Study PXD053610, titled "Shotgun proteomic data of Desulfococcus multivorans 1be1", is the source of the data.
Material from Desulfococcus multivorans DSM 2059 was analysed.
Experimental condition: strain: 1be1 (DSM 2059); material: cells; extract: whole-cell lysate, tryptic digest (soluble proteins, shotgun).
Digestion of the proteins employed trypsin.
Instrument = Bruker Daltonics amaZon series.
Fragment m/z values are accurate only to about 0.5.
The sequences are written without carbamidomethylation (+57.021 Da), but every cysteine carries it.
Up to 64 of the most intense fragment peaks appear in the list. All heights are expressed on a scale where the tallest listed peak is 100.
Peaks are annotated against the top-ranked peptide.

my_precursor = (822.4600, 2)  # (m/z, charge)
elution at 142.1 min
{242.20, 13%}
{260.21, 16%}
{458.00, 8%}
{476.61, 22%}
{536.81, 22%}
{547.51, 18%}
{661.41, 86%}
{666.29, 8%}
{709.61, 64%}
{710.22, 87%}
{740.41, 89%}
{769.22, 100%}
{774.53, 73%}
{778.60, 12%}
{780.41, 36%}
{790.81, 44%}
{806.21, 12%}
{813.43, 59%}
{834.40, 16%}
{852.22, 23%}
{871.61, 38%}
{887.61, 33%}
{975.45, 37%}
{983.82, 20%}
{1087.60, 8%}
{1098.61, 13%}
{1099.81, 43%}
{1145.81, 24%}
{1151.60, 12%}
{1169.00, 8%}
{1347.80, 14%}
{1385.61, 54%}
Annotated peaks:
* 661.41 = y6
* 774.53 = y7
* 709.61 = y14 2+
* 813.43 = precursor-H2O 2+
* 887.61 = y8
* 476.61 = y4
* 983.82 = b10
* 547.51 = y5
* 260.21 = y2
* 242.20 = y2-H2O
* 1151.60 = b12-NH3
* 1087.60 = y10
* 1169.00 = b12
ID: ILADSGLSLINATDLK
P(correct): 99%
PTMs: none; Species: Desulfococcus multivorans; Observed mass: 1642.905 Da; Order not shown by the fragments: A3-G6, L7-S8, T13-D14, L15-K16